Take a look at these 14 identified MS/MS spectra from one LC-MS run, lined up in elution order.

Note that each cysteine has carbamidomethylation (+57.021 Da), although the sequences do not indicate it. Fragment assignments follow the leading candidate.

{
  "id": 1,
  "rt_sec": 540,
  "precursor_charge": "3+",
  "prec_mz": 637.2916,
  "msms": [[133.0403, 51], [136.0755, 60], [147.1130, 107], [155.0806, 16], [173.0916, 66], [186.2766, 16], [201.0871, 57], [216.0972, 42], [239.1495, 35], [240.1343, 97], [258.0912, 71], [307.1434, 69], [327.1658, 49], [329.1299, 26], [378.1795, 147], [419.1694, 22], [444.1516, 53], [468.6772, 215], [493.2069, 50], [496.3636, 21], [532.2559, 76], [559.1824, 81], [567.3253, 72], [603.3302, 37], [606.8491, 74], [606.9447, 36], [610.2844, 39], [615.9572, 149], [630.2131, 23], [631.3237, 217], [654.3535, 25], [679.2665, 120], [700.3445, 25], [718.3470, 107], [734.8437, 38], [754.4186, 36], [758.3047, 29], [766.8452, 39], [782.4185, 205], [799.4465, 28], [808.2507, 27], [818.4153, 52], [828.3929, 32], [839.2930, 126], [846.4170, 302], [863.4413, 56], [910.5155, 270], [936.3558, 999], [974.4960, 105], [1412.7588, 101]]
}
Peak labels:
936.3558: y8
846.4170: b7
910.5155: b8-CH4SO
631.3237: b5
468.6772: y8++
782.4185: b7-CH4SO
615.9572: p-CH4SO+++
378.1795: y3
839.2930: y7
679.2665: y6
147.1130: y1
718.3470: b6
974.4960: b8
559.1824: internal-PCADD
532.2559: b4
567.3253: b5-CH4SO
258.0912: internal-PC
307.1434: y2
201.0871: b3-H2O++
444.1516: internal-PCAD
818.4153: a7
493.2069: y4
216.0972: internal-SQ
766.8452: b13++
603.3302: a5
828.3929: b7-H2O
329.1299: internal-PCA
654.3535: b6-CH4SO
700.3445: b6-H2O
419.1694: b3
Suggested sequence: M(ox)RDLVSQKPCADDACK (99%)

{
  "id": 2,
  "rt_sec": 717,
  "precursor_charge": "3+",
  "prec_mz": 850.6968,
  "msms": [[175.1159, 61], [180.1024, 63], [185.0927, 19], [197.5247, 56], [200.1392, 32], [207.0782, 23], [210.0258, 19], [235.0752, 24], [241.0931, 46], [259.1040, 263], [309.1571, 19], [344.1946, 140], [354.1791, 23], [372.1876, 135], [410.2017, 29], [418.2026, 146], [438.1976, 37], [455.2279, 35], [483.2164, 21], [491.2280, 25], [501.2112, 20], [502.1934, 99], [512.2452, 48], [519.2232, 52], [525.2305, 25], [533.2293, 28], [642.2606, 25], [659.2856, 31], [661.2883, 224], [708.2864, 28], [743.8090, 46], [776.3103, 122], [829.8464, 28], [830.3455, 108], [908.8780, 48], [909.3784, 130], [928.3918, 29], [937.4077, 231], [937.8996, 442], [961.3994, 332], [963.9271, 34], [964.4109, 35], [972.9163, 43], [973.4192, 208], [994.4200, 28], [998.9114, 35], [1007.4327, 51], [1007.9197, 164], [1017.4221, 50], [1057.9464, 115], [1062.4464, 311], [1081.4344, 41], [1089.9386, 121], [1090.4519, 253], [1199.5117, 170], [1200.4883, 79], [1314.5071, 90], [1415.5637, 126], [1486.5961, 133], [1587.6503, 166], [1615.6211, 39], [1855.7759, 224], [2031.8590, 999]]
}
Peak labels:
2031.8590: y20
961.3994: y8
1062.4464: y9
259.1040: b3
937.4077: y18++
661.2883: y5
1855.7759: y18-H2O
1199.5117: y10
1587.6503: y14
1007.9197: y20-NH3++
418.2026: y3
372.1876: b4
1486.5961: y13
1415.5637: y12
776.3103: y6
1089.9386: y21++
1057.9464: b22-H2O++
502.1934: b5-NH3
1314.5071: y11
175.1159: y1
519.2232: b5
1007.4327: y20-H2O++
908.8780: y17++
743.8090: y13++
241.0931: b3-H2O
972.9163: y19++
1081.4344: y21-NH3++
964.4109: y19-NH3++
963.9271: y19-H2O++
659.2856: b7-H2O
928.3918: y18-H2O++
708.2864: y12++
829.8464: y15++
533.2293: y4
491.2280: a5
235.0752: internal-M(ox)S
207.0782: internal-M(ox)S-CO
354.1791: b4-H2O
501.2112: b5-H2O
Suggested sequence: GSNLM(ox)SAGGTATATDHTGQDQDNER (99%)

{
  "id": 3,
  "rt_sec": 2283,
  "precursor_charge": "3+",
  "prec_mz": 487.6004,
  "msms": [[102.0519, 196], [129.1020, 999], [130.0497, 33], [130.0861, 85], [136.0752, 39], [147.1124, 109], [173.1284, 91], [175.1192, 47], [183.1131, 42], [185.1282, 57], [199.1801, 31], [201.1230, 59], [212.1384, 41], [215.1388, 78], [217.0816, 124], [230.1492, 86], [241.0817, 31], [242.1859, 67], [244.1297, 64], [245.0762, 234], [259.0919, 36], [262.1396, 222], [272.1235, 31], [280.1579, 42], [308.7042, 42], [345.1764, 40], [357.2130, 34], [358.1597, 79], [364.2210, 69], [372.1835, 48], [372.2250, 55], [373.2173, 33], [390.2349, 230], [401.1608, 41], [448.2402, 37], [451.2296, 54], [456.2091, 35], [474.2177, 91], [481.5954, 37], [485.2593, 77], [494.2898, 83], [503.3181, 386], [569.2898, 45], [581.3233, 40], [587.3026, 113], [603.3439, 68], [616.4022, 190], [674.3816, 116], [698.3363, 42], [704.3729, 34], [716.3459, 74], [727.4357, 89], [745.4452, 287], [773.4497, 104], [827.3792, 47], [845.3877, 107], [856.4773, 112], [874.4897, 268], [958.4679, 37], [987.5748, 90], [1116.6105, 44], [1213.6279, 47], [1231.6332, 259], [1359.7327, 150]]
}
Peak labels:
129.1020: y1-H2O
503.3181: y4
745.4452: y6
874.4897: y7
1231.6332: y10
245.0762: internal-DE
390.2349: y3
262.1396: y2
616.4022: y5
1359.7327: y11
217.0816: internal-DE-CO
587.3026: b5
856.4773: y7-H2O
147.1124: y1
845.3877: b7
474.2177: b4
987.5748: y8
727.4357: y6-H2O
230.1492: b2
130.0861: y1-NH3
494.2898: y8++
358.1597: internal-DEL
485.2593: internal-LEEL
716.3459: b6
364.2210: y6-H2O++
242.1859: internal-LK
244.1297: y2-H2O
372.2250: y3-H2O
827.3792: b7-H2O
1213.6279: y10-H2O
569.2898: b5-H2O
1116.6105: y9
698.3363: b6-H2O
308.7042: y5++
212.1384: b2-H2O
345.1764: b3
958.4679: b8
481.5954: p-H2O+++
259.0919: internal-EE
456.2091: b4-H2O
357.2130: internal-LKD
241.0817: internal-EE-H2O
Suggested sequence: TKDELEELLKDK (99%)

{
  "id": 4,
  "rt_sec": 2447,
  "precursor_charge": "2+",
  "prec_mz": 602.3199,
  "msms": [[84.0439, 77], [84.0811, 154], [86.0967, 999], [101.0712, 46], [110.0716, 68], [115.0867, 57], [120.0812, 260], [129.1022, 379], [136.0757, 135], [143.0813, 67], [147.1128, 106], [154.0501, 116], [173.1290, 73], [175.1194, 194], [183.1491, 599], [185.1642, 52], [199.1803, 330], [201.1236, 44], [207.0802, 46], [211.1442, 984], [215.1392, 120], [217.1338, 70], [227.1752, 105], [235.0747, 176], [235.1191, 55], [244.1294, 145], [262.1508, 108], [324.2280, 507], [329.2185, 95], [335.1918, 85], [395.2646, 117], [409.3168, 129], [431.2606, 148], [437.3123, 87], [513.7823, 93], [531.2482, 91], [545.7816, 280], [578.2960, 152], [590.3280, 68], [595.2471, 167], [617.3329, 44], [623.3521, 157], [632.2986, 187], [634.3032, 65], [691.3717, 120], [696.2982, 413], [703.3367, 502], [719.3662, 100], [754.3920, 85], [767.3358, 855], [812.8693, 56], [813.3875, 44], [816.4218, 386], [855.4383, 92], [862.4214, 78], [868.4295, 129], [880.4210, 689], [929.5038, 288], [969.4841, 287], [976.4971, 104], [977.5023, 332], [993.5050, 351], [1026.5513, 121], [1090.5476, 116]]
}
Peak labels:
86.0967: imm(L/I)
211.1442: b2
767.3358: y7
880.4210: y8
183.1491: a2
324.2280: b3
703.3367: y7-CH4SO
696.2982: y6
816.4218: y8-CH4SO
993.5050: y9
199.1803: internal-LI-CO
929.5038: y9-CH4SO
545.7816: y10++
175.1194: y1
632.2986: y6-CH4SO
595.2471: y5
409.3168: a4
1026.5513: y10-CH4SO
395.2646: internal-PLIA
1090.5476: y10
262.1508: y2
227.1752: internal-LI
513.7823: y10-CH4SO++
531.2482: y5-CH4SO
437.3123: b4
84.0439: imm(E-H2O)
Suggested sequence: IPLIATGM(ox)ESR (90%)

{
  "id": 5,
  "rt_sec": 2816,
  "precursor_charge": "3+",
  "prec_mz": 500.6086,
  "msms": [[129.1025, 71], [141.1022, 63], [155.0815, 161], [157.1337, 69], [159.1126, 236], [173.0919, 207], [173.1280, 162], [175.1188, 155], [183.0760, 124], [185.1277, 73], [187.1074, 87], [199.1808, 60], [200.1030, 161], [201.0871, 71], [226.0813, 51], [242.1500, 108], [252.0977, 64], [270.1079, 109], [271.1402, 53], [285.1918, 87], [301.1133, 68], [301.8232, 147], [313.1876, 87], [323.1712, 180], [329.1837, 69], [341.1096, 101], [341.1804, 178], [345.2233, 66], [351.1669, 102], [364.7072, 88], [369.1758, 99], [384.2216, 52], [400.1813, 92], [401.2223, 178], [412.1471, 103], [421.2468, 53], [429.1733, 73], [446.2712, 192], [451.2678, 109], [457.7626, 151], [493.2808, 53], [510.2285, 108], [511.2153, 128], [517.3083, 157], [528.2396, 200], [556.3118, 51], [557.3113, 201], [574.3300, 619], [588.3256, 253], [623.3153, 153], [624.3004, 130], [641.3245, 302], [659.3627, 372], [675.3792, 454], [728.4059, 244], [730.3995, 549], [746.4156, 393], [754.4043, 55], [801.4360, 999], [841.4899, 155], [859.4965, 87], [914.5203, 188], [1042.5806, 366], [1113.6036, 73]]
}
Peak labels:
574.3300: y6
675.3792: y7
746.4156: y8
641.3245: b6
728.4059: y8-H2O
173.0919: internal-AT
528.2396: b5
446.2712: y4
155.0815: internal-AT-H2O
517.3083: y5
841.4899: y9-H2O
175.1188: y1
623.3153: b6-H2O
624.3004: b6-NH3
511.2153: b5-NH3
510.2285: b5-H2O
412.1471: b4-NH3
341.1096: b3-NH3
400.1813: internal-NDAV
364.7072: y8-H2O++
859.4965: y9
429.1733: b4
185.1277: internal-IA
329.1837: y7-H2O++
157.1337: internal-IA-CO
301.1133: internal-NDA
345.2233: y3
754.4043: b7
421.2468: y9-H2O++
226.0813: b2-NH3
Suggested sequence: QNDAVIIATGATVAR (99%)
Probable co-eluting peptide: EASVAGAIAAAHYIR/3 at m/z 500.60, with b2 201.0871, y3 451.2678, y4 588.3256, y5 659.3627, y6 730.3995, y7 801.4360, y8 914.5203, y10 1042.5806

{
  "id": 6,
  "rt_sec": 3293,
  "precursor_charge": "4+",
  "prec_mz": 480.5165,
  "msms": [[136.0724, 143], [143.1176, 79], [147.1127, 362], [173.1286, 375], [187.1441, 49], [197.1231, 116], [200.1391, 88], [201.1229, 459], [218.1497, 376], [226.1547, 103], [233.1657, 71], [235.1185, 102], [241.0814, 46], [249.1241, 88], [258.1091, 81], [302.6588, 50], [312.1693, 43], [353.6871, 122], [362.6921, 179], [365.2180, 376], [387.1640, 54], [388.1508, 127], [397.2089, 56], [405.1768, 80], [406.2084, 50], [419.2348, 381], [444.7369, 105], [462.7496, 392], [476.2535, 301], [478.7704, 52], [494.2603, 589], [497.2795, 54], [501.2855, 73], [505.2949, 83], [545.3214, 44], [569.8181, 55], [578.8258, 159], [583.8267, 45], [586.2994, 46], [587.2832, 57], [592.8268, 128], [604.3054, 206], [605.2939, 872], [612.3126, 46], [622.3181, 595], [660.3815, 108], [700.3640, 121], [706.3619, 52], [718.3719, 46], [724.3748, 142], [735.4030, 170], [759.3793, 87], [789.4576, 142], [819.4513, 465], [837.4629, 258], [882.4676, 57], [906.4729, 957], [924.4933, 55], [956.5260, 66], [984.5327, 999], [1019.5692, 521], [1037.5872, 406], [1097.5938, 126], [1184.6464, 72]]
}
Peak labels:
605.2939: y5-NH3
622.3181: y5
494.2603: y4
1019.5692: b9-H2O
201.1229: b2
462.7496: b8++
218.1497: y2
365.2180: y3
173.1286: a2
147.1127: y1
476.2535: y4-H2O
604.3054: y5-H2O
735.4030: y6
724.3748: internal-PKPHYT
592.8268: b10++
660.3815: b6
226.1547: internal-PK
235.1185: internal-PH
200.1391: y2-H2O
759.3793: internal-PHYTLF
258.1091: internal-QE
405.1768: internal-QEF
1184.6464: b10
882.4676: y7
924.4933: b8
387.1640: internal-QEF-H2O
302.6588: y5-H2O++
612.3126: internal-PHYTL
718.3719: y6-NH3
583.8267: b10-H2O++
Suggested sequence: LSPKPHYTLFLQEFAK (99%)

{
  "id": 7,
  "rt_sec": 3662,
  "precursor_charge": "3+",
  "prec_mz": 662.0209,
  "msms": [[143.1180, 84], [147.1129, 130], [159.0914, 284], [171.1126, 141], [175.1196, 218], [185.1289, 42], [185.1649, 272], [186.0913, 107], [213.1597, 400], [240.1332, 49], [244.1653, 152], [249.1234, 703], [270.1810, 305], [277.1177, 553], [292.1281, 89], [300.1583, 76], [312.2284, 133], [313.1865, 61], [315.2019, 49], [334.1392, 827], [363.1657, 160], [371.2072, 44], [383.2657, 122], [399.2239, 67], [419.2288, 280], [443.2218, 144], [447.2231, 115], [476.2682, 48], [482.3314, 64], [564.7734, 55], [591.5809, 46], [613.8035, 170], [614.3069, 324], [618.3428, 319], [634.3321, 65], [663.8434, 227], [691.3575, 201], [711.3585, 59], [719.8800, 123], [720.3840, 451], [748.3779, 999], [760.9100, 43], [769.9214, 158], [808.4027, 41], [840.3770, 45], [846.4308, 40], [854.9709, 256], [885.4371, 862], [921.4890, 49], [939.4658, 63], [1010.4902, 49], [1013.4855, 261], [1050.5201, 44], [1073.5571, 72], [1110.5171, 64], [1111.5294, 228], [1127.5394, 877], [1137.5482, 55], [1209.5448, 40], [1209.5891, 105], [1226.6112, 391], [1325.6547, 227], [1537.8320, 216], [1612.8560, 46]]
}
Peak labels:
748.3779: y8
1127.5394: y11
885.4371: y9
334.1392: b3
249.1234: a2
277.1177: b2
213.1597: internal-LV
1226.6112: y12
270.1810: internal-GLV
419.2288: a4
185.1649: internal-LV-CO
1013.4855: y10
1325.6547: y13
175.1196: y1
1537.8320: y15
691.3575: y7
613.8035: y12++
443.2218: y9++
171.1126: internal-GL
312.2284: internal-VLV
719.8800: y14++
383.2657: internal-GLVL
447.2231: b4
1209.5891: y12-NH3
143.1180: internal-GL-CO
300.1583: internal-EGL
399.2239: internal-EGLV
634.3321: y6
1110.5171: y11-NH3
313.1865: internal-VVN
711.3585: y14-NH3++
476.2682: y4
760.9100: y15-NH3++
Suggested sequence: FEGLVLVVNQHGGSAGMIR (99%)

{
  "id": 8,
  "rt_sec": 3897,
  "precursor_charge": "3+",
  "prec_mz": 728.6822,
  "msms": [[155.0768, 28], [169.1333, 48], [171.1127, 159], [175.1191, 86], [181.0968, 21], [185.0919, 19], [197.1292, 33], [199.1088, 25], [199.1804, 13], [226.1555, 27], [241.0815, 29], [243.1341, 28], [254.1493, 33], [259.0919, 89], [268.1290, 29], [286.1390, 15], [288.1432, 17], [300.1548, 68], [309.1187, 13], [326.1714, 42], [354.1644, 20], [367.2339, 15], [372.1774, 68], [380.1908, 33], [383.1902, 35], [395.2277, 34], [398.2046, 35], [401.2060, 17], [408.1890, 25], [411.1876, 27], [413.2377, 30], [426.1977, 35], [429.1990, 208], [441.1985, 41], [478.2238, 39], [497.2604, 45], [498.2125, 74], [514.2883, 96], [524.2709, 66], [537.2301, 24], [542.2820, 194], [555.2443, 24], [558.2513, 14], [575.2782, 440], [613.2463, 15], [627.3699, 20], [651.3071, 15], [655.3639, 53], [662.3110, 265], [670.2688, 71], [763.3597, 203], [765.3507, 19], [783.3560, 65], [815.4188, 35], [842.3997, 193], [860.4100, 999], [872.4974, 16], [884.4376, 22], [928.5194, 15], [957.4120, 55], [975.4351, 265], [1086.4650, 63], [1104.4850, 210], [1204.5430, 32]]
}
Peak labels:
860.4100: y8
575.2782: y5
662.3110: y6
975.4351: y9
1104.4850: y10
429.1990: b4
763.3597: y7
542.2820: b5
842.3997: y8-H2O
171.1127: b2
514.2883: a5
259.0919: internal-EE
175.1191: y1
300.1548: b3
372.1774: internal-LEE
524.2709: b5-H2O
1086.4650: y10-H2O
655.3639: b6
169.1333: internal-PV-CO
326.1714: internal-PVE
441.1985: internal-PVED
478.2238: y4
383.1902: internal-GPVE
254.1493: internal-GPV
197.1292: internal-PV
413.2377: internal-EIIG
241.0815: internal-EE-H2O
243.1341: internal-LE
411.1876: b4-H2O
199.1088: internal-PT
884.4376: b9
181.0968: internal-PT-H2O
354.1644: internal-LEE-H2O
627.3699: a6
185.0919: internal-SP
401.2060: a4
288.1432: y5++
286.1390: internal-IGD
558.2513: y5-NH3
Suggested sequence: GLEEIIGDGPVEDPTSPSTDR (99%)

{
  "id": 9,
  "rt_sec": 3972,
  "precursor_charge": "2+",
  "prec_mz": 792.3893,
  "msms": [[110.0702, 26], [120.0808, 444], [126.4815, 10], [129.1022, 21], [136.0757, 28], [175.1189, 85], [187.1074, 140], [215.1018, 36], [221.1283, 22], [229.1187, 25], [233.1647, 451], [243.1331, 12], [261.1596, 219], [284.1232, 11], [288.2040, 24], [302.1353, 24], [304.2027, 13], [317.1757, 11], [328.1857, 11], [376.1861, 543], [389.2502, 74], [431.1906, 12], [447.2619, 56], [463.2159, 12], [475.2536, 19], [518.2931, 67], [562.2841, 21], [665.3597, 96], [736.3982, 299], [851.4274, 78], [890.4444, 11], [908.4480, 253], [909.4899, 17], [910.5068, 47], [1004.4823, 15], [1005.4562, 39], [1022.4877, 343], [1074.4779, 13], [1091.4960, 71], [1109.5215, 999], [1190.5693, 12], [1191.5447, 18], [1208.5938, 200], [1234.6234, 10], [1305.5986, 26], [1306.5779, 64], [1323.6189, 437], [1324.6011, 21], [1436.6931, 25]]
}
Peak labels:
1109.5215: y10
376.1861: b3
233.1647: a2
120.0808: imm(F)
1323.6189: y12
1022.4877: y9
736.3982: y6
908.4480: y8
261.1596: b2
1208.5938: y11
187.1074: internal-VS
665.3597: y5
175.1189: y1
851.4274: y7
389.2502: y3
518.2931: y4
1306.5779: y12-NH3
447.2619: a4
1005.4562: y9-NH3
215.1018: internal-DV
1305.5986: y12-H2O
229.1187: internal-LD
1436.6931: y13
302.1353: internal-DVS
288.2040: y2
562.2841: b5
475.2536: b4
1004.4823: y9-H2O
1190.5693: y11-H2O
890.4444: y8-H2O
284.1232: internal-DVS-H2O
328.1857: internal-LDV
Suggested sequence: FLDVSNGDAFETLR (99%)

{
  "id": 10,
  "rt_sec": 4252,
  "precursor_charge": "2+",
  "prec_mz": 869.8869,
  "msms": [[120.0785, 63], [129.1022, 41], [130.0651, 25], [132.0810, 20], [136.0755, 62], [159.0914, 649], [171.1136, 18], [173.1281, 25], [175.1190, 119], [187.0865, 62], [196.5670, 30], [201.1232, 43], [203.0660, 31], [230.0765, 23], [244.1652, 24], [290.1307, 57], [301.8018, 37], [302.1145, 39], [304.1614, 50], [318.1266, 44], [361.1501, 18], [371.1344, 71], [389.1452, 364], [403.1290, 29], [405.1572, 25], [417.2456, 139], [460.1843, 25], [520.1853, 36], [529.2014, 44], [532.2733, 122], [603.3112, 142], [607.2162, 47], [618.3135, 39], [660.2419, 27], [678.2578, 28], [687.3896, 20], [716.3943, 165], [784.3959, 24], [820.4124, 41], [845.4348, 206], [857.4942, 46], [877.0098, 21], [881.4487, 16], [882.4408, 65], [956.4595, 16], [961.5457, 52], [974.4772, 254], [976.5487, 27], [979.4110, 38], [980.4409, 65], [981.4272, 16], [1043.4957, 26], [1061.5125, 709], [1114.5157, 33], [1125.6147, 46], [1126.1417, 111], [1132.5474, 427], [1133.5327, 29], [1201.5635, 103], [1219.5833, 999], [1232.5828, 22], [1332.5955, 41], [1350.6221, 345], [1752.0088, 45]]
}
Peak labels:
1219.5833: y11
1061.5125: y9
159.0914: imm(W)
1132.5474: y10
389.1452: b3
1350.6221: y12
974.4772: y8
845.4348: y7
716.3943: y6
603.3112: y5
417.2456: y3
532.2733: y4
175.1190: y1
1201.5635: y11-H2O
371.1344: b3-H2O
290.1307: internal-WM-CO
304.1614: y2
607.2162: b5
318.1266: internal-WM
302.1145: internal-DW
520.1853: b4
203.0660: b2
678.2578: b6
660.2419: b6-H2O
1043.4957: y9-H2O
405.1572: internal-WMS
361.1501: a3
956.4595: y8-H2O
Suggested sequence: SDWMSASEELADIER (99%)

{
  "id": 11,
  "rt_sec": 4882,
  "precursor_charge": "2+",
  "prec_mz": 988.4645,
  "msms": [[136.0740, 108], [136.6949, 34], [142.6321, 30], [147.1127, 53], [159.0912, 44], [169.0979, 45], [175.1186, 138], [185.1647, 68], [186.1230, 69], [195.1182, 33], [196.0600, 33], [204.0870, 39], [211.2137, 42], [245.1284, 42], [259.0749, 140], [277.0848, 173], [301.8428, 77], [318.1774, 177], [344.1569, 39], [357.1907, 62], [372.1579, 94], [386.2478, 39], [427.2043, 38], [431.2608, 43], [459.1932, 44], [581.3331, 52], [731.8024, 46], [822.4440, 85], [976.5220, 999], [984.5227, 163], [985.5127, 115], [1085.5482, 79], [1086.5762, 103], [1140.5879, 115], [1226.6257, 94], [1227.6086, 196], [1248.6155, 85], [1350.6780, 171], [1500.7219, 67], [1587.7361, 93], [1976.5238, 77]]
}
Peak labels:
976.5220: y9
318.1774: y3
277.0848: b2
259.0749: b2-H2O
136.0740: imm(Y)
1226.6257: y11
372.1579: b3-H2O
822.4440: y7
147.1127: y1
459.1932: b4-H2O
431.2608: y4
245.1284: internal-PF
Suggested sequence: EM(ox)LSCLSYPGPFFLGNK (90%)

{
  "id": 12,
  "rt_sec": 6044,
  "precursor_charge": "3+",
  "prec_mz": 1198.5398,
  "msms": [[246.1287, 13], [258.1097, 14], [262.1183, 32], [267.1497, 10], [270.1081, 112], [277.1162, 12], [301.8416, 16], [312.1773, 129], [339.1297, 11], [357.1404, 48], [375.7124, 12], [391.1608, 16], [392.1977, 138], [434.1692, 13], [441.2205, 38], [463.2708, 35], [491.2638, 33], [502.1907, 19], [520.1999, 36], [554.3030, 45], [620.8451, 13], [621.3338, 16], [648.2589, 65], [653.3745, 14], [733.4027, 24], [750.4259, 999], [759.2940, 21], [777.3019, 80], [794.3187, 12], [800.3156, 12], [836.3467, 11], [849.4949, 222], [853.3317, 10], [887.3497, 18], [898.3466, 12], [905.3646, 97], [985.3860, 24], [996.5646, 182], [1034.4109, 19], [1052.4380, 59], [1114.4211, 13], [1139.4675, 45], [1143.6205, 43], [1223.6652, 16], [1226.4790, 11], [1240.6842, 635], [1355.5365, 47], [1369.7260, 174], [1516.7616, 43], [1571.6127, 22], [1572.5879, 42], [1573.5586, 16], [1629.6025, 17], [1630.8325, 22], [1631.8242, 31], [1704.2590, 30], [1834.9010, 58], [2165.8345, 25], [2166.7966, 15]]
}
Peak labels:
750.4259: y6
1240.6842: y10
849.4949: y7
996.5646: y8
1369.7260: y11
392.1977: internal-PFF
312.1773: y2
270.1081: internal-PGD
648.2589: internal-PGDSYQ
1834.9010: y15
357.1404: internal-PGDS
554.3030: y4
1143.6205: y9
441.2205: y3
520.1999: internal-PGDSY
491.2638: internal-PFFV
262.1183: internal-FN
1631.8242: y13 isotope
733.4027: y6-NH3
1630.8325: y13
1223.6652: y10-NH3
391.1608: internal-NFE
653.3745: y5
258.1097: internal-QE
434.1692: internal-DGFN
620.8451: y10++
375.7124: y6++
277.1162: internal-FE
836.3467: b8
Suggested sequence: STPGDSYQEQFSSETDGFNFEPFFVPVLEHR (90%)

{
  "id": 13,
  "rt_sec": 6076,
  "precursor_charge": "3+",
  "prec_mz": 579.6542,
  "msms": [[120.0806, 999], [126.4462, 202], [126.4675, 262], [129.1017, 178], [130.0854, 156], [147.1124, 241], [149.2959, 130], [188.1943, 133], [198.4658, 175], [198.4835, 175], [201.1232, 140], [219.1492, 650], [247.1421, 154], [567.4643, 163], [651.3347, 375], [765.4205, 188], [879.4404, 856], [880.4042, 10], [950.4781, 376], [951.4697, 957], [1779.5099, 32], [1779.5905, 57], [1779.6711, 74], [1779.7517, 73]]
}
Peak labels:
120.0806: imm(F)
879.4404: y7
219.1492: a2
950.4781: y8
651.3347: y5
147.1124: y1
129.1017: y1-H2O
130.0854: y1-NH3
247.1421: b2
201.1232: internal-TV
Suggested sequence: FVLGVATVADLEEFVK (90%)

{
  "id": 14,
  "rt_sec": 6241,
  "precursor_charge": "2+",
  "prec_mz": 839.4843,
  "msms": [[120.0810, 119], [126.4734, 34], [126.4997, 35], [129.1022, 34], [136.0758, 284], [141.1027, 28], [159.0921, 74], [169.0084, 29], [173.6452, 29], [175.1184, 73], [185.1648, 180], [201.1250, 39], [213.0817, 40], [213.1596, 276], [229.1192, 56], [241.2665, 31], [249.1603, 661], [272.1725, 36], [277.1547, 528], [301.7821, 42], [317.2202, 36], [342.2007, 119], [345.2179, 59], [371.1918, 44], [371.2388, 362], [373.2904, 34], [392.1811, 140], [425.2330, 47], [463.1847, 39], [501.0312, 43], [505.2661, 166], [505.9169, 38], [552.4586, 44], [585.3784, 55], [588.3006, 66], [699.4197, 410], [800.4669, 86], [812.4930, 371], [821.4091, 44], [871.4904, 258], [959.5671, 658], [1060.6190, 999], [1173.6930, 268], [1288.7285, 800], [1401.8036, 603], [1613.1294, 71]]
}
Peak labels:
1060.6190: y9
1288.7285: y11
249.1603: a2
959.5671: y8
1401.8036: y12
277.1547: b2
699.4197: y6
812.4930: y7
371.2388: y3
136.0758: imm(Y)
1173.6930: y10
505.2661: b4
392.1811: internal-YID
120.0810: imm(F)
342.2007: internal-IDL
175.1184: y1
229.1192: internal-ID
585.3784: y5
201.1250: internal-ID-CO
Suggested sequence: IYIDLTFLNTLPVR (99%)

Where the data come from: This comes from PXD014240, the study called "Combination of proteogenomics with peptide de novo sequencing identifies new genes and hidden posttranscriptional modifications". The sample was sourced from Sordaria macrospora. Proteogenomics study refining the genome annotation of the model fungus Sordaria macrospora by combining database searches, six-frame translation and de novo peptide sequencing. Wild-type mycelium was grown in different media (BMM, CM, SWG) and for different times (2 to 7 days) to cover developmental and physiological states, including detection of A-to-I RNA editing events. Sample details: strain: R19027 (wild type); genotype: wild type; genome: PRJNA391581; material: mycelium; time: 7 days; medium: BMM liquid medium; method: trypsin digestion, pH 8. Digestion was done with trypsin.